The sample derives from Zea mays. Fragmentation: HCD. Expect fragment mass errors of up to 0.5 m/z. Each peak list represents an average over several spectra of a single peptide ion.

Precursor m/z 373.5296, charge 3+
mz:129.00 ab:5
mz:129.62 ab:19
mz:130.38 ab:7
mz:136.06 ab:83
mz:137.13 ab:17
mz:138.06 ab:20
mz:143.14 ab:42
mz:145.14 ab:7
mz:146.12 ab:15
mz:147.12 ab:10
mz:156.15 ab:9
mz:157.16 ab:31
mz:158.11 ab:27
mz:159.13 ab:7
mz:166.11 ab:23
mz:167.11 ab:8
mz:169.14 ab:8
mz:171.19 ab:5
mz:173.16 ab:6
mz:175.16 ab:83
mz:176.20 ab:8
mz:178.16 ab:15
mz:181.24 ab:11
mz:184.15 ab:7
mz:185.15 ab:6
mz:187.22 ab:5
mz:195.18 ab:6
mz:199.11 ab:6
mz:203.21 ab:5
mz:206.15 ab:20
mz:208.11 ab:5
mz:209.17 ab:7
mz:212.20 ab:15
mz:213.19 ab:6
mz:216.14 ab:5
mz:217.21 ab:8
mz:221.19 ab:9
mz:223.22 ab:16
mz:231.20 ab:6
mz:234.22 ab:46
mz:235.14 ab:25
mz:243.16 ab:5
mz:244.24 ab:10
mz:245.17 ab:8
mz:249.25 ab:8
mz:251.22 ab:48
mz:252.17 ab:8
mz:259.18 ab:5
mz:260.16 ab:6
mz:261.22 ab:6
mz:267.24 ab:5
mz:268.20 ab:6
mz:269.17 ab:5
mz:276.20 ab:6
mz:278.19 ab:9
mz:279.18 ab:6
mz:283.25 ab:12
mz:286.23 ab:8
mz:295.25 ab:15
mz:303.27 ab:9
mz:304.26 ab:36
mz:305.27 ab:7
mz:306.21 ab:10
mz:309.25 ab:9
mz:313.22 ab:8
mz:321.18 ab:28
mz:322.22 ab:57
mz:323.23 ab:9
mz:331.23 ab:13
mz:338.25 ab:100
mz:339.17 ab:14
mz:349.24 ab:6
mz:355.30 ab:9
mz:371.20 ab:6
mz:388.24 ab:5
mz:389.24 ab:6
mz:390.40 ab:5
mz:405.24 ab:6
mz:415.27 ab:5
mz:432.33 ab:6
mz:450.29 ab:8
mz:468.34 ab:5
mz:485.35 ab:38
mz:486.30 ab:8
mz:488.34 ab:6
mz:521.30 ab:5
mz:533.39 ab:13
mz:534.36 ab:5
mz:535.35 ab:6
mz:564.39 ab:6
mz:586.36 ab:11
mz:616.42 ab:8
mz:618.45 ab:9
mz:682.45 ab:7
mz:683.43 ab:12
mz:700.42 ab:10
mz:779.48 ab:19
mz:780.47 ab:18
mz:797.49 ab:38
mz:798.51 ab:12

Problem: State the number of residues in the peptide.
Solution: Number of residues: 9.

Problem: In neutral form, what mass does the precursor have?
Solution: With 1.00728 as the proton mass, (m/z − 1.00728) × 3 = 1117.567 Da.

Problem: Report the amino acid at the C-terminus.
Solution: R, that is, arginine.

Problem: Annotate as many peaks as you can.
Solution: {"imm Y": 136.06, "a2 or y1-H2O": 157.16, "y1": 175.16, "b5^2": 267.24, "b3-H2O": 304.26, "y2-NH3": 321.18, "b3": 322.22, "y2": 338.25, "y3": 485.35, "y3 13C": 486.30, "b5": 533.39, "b5 13C": 534.36, "y4": 586.36, "b6-H2O": 616.42, "y5": 700.42, "y6": 797.49, "y6 13C": 798.51}

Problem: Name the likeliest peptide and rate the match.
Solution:
1) ALHPNTFYR, probability 99%

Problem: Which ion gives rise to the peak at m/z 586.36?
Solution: mz=586.36; ion=y4; description=the last 4 residues (TFYR), charge 1+